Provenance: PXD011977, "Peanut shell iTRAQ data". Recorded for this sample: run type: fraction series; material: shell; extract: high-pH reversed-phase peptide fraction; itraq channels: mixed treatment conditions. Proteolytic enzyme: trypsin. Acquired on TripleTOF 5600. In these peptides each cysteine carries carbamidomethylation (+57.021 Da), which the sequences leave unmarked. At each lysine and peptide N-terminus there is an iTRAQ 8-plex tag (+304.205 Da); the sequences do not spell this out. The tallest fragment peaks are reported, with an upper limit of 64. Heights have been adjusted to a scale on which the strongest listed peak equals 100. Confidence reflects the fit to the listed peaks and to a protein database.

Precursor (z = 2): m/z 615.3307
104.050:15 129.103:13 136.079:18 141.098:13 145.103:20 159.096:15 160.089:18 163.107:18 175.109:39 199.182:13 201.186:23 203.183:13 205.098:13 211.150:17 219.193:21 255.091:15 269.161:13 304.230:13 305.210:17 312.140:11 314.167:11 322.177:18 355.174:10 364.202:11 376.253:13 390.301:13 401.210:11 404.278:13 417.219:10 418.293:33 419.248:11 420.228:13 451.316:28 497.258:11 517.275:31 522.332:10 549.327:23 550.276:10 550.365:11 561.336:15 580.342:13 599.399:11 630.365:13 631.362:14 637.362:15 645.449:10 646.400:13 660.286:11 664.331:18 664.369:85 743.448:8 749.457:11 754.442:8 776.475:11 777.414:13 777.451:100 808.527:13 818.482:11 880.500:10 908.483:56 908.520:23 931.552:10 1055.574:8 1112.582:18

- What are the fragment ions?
    175.109 y2 +GV
  322.177 y3 +F
  418.293 b1 +I
  549.327 b2 +M
  664.369 b3 +D
  777.451 b4 +L
  908.483 b5 +M
  1055.574 b6 +F
  1112.582 b7 +G
  390.301 a1
  749.457 a4
  880.500 a5
  104.050 imm. M

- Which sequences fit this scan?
  IMDLMFGV
Conf.: 0.99

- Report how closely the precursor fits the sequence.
  Calculated m/z: 615.3324; error: -2.8 ppm.

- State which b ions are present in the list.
  b1, b2, b3, b4, b5, b6 and b7.